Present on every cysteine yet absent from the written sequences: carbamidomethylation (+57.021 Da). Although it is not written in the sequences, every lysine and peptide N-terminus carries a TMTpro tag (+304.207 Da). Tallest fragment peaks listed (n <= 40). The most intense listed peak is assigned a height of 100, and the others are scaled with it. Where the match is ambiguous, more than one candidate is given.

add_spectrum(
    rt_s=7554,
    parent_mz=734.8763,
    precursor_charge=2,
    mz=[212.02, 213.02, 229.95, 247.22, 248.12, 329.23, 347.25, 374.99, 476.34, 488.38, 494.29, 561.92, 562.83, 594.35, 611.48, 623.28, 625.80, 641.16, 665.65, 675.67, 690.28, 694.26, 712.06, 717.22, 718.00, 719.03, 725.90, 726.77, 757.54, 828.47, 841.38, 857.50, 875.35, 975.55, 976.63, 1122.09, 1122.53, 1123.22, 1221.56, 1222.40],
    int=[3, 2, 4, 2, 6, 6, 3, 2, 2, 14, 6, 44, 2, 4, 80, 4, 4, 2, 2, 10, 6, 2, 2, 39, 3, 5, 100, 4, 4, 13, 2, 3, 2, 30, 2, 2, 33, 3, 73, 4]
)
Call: MSAYAFFVQT [99%]
Molecular formula: C63[13C]7H102N12[15N]2O18S
Precursor mass error: -0.8 ppm
Explained intensity: 55%
Cleavages seen: 6 of 9
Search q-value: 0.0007
Order taken from the database: M1-A3, Q9-T10
Peak annotations: 248.12 y2, 329.23 y3-H2O, 347.25 y3, 476.34 y4-H2O, 494.29 y4, 594.35 b3, 623.28 y5-H2O, 725.90 parent-H2O++, 757.54 b4, 828.47 b5, 857.50 y7-H2O, 875.35 y7, 975.55 b6, 976.63 b6 M+1, 1122.53 b7, 1221.56 b8, 1222.40 b8 M+1

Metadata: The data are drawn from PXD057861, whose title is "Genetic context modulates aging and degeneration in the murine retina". The sample is from Mus musculus. Conditions of this sample: material: retina; mixed conditions: nine mouse strains at 4, 12 and 18 months, both sexes, plus pooled carrier channel. Digestion was done with trypsin. Instrument = Orbitrap Eclipse; fragmentation = CID. Fragment tolerance: 0.5 m/z.